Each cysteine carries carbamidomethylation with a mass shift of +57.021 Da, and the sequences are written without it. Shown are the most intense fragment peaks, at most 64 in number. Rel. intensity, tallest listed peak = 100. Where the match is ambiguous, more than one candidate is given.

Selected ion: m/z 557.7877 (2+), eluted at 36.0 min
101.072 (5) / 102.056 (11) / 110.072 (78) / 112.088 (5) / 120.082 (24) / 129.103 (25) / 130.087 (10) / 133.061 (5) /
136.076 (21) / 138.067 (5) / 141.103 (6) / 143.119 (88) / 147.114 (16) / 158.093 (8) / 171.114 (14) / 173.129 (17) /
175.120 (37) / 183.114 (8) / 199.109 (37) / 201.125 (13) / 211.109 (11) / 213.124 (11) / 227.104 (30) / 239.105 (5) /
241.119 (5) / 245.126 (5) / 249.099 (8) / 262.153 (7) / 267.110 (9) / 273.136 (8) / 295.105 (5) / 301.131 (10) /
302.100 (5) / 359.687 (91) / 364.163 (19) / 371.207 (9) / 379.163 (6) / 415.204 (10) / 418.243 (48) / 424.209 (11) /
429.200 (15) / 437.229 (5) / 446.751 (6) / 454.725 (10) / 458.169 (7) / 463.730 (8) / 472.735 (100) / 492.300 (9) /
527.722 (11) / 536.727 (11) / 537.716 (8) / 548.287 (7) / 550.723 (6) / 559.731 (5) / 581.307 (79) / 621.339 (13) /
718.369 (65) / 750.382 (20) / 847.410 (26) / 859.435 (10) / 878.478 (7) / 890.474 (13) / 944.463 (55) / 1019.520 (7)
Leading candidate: GLPEHYGVSR, 99%
Mods: none | Molecular formula: C49H75N15O15 | Theoretical neutral mass: 1113.5567 Da | Precursor mass error: +3.7 ppm | Explained intensity: 71% | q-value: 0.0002 | Protein: serine C-palmitoyltransferase (CAALFM_CR08640CA, Q5A325) | Observed mass: 1113.561 Da
Peak identities:
175.12,y1
262.15,y2
418.24,y4
581.31,y5
718.37,y6
359.69,y6++
847.41,y7
424.21,y7++
944.46,y8
472.74,y8++
171.11,b2
158.09,y1-NH3
245.13,y2-NH3
415.20,y7-H2O++
463.73,y8-H2O++
143.12,a2
199.11,internal PE-CO
227.10,internal PE
249.10,internal EH-H2O
267.11,internal EH
273.14,internal HY-CO
301.13,internal HY
364.16,internal PEH
102.06,immonium E
110.07,immonium H
112.09,immonium R-NH3
136.08,immonium Y

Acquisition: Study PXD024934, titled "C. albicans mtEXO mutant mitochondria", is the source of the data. Sample organism: Candida albicans. Sample conditions: material: isolated mitochondria; extract: FASP trypsin digest. The digesting enzyme was trypsin. Acquired on LTQ Orbitrap Elite with HCD.